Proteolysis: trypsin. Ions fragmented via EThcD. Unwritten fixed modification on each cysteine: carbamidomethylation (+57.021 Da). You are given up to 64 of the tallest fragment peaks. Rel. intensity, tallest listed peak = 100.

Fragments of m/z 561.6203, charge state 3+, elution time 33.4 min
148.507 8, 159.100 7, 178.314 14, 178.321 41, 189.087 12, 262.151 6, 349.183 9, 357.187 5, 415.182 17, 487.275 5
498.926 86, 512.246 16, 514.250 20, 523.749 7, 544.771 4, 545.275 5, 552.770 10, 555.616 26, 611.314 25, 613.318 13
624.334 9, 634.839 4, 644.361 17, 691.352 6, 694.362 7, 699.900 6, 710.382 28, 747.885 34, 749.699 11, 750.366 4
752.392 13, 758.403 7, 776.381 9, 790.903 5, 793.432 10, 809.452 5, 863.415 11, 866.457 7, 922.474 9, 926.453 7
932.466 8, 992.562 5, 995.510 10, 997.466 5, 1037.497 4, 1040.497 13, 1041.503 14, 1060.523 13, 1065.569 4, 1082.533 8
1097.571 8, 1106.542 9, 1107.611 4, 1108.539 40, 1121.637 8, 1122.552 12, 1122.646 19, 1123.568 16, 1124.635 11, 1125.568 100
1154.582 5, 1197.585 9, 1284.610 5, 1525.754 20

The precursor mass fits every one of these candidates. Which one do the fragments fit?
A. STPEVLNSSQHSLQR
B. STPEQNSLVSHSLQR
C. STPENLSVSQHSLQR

The answer is A. Matches among the b, y, c and z ions: 19 for A, 12 for B and 14 for C.

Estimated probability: 0.99
Annotated peaks: 498.926 [y13^3+] | 747.885 [y13^2+] | 555.616 [p-18^3+] | 514.250 [b5] | 1525.754 [c14] | 415.182 [b4] | 644.361 [c6] | 1041.503 [z9+1] | 1060.523 [c10] | 1040.497 [z9] | 752.392 [z6] | 189.087 [b2] | 624.334 [z5] | 1197.585 [c11] | 932.466 [c9] | 926.453 [z8] | 159.100 [z1] | 758.403 [c7] | 691.352 [z12^2+] | 487.275 [z4] | 1154.582 [z10+1] | 1284.610 [c12] | 634.839 [y11^2+]